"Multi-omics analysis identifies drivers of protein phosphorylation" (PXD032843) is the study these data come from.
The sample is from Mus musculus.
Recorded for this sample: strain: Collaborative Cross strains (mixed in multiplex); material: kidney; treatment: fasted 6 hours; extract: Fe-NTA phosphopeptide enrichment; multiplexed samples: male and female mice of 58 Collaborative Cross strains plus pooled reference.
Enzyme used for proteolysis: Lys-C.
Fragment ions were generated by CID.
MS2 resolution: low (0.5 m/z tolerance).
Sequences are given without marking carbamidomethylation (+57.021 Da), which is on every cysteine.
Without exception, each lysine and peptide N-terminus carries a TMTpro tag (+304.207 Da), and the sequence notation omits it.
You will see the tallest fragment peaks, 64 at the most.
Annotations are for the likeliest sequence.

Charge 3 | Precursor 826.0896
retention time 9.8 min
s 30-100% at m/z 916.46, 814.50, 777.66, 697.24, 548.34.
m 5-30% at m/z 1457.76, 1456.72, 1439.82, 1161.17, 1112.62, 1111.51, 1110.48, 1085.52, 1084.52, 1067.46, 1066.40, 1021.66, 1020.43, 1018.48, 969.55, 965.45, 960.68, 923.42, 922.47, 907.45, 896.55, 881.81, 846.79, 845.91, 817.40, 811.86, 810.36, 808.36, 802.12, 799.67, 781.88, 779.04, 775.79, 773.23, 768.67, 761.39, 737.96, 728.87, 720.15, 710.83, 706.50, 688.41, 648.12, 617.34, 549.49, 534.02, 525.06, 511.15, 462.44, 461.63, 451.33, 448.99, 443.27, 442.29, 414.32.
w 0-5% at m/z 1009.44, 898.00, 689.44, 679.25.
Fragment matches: 414.32: a1+; 442.29: b1+; 443.27: b1+ M+1; 448.99: b6++; 451.33: y1+; 462.44: y5++; 511.15: y6++ or a2+; 548.34: y2+; 549.49: y2+ M+1; 617.34: y3-H3PO4+; 648.12: y10-H3PO4++ or y9++; 688.41: y4-H3PO4+; 689.44: y4-H3PO4+ M+1; 697.24: y10++ or b4+; 720.15: b12-H2O++; 728.87: b12++; 768.67: b13-H2O++ or b5+; 777.66: b13++; 781.88: y12-H2O++; 881.81: b15++ or y14-H2O++; 896.55: b6+; 922.47: y6-H3PO4+; 960.68: y16-H2O++; 969.55: y16++; 1018.48: y17++; 1020.43: y6+; 1067.46: b8-NH3+; 1084.52: b8+; 1110.48: y8-H3PO4+; 1111.51: y8-H3PO4+ M+1; 1456.72: b12+
Candidate: HPASAQSTPSSTPHAS(ph)PK (99%)
PTMs: phosphorylation on S16
Monoisotopic mass: 2475.2404 Da
Mass error: +2.6 ppm
Matched intensity: 53%
Cleavages seen: 8 of 17
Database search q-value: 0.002
Measured neutral mass: 2475.247 Da
Order taken from the database: A3-Q6, S7-T8, P9-T12, H14-S16